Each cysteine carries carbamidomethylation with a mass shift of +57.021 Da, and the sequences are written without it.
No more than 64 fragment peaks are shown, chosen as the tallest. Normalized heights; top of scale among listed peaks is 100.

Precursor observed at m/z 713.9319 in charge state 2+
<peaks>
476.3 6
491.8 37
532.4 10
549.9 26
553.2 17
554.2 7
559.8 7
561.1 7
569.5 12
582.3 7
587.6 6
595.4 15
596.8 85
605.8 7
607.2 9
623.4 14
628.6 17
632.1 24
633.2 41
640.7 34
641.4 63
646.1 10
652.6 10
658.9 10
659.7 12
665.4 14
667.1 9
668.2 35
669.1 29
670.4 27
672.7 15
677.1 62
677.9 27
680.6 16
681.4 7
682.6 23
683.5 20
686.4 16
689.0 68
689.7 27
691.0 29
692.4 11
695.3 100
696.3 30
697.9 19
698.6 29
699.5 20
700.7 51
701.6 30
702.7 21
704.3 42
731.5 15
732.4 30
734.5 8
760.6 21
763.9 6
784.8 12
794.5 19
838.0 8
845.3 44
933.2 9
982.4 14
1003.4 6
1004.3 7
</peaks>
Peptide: YAPLHLVPLIER[+6.0201]
Match probability: 99%
Other possibilities: none found
Modifications: a heavy SILAC label on R12; Calculated monoisotopic mass: 1425.8439 Da; Mass error: +3.7 ppm; Share of listed intensity explained: 28%; Backbone bonds with an ion: 6 of 11; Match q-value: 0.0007; Residues the ladder does not order: Y1-A2, P3-L4, P8-L9, I10-R12
Explained peaks:
y8 2+	491.8
b5	582.3
y10 2+	596.8
y5	633.2
b6	695.3
b6 13C	696.3
y6	732.4
b7	794.5
y7	845.3
y8	982.4
b9	1004.3

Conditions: Species sampled: Mus musculus. Sample details: strain: TtT/GF; material: cultured cells; silac mix: vehicle (light) and SB431542 TGFβ receptor I inhibitor (heavy); fraction: fraction 14. Digestion protease: trypsin. MS instrument: LTQ Orbitrap. Expect fragment mass errors of up to 0.5 m/z.